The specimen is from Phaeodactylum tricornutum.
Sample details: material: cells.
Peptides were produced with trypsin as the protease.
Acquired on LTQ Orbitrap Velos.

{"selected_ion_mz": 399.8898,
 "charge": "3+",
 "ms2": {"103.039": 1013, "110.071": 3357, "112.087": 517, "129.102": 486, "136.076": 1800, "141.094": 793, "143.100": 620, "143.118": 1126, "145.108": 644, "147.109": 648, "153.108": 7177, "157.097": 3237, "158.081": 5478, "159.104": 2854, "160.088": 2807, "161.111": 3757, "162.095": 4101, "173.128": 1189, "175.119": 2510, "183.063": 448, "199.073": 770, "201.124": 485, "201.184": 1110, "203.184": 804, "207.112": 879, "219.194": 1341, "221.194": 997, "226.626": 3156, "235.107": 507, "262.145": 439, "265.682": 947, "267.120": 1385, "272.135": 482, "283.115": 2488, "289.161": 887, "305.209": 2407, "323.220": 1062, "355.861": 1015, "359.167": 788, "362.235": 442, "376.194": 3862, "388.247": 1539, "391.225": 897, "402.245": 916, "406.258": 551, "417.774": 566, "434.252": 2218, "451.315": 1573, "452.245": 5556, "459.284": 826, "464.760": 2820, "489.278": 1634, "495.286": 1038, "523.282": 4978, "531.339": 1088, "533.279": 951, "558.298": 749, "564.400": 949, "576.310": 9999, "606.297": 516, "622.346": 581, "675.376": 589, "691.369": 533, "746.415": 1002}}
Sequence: [+304.2054]-M[+15.9949]AVSLSGGR
Conf.: confident, 99%
Modifications: an iTRAQ 8-plex tag on the N-terminus and oxidation on M1
Mass error: -1.2 ppm
Matched intensity: 32%
Bonds covered: 7 of 8
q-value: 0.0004
From protein: P-loop containing nucleoside triphosphate hydrolase protein (PHATRDRAFT_45898, B7FZ31)
Taxon: Phaeodactylum tricornutum
Precursor neutral mass: 1196.648 Da
Residues whose order the peaks leave open: none
Peak identities: imm(R-NH3) (112.087) | y1 (175.119) | y3-NH3 (272.135) | y3 (289.161) | y4-NH3 (359.167) | y4 (376.194) | b1 (452.245) | b2-CH4SO (459.284) | y5 (489.278) | a2 (495.286) | b2 (523.282) | y6-H2O (558.298) | y6 (576.310) | b3 (622.346) | y7 (675.376) | b4-H2O (691.369) | y8 (746.415)